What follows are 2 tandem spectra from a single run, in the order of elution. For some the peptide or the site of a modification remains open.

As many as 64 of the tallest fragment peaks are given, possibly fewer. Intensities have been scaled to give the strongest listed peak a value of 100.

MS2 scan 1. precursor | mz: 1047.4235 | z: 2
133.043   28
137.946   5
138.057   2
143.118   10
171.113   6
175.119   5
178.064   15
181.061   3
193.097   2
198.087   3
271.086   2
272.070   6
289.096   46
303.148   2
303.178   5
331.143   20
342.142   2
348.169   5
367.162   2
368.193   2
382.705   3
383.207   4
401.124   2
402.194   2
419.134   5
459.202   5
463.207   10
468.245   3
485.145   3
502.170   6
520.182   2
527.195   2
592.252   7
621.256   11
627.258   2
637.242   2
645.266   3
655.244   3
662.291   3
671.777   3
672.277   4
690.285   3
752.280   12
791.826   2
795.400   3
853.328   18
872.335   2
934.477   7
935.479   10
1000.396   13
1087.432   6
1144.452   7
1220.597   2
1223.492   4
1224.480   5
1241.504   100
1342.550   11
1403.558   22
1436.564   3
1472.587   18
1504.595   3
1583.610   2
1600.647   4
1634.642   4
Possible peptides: no peptide assigned

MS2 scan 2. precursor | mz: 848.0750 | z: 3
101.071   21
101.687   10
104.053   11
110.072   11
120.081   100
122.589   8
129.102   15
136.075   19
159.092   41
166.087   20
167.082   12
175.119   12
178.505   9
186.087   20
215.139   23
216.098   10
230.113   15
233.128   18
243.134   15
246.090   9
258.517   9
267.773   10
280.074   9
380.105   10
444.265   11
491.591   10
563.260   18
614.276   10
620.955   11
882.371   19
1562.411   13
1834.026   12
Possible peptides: no peptide assigned

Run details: The sample derives from Homo sapiens. Conditions of this sample: material: tumor tissue; clinical group: papillary craniopharyngioma. Digestion of the proteins employed trypsin. The mass spectrometer used was Q Exactive Plus, with HCD as the fragmentation method.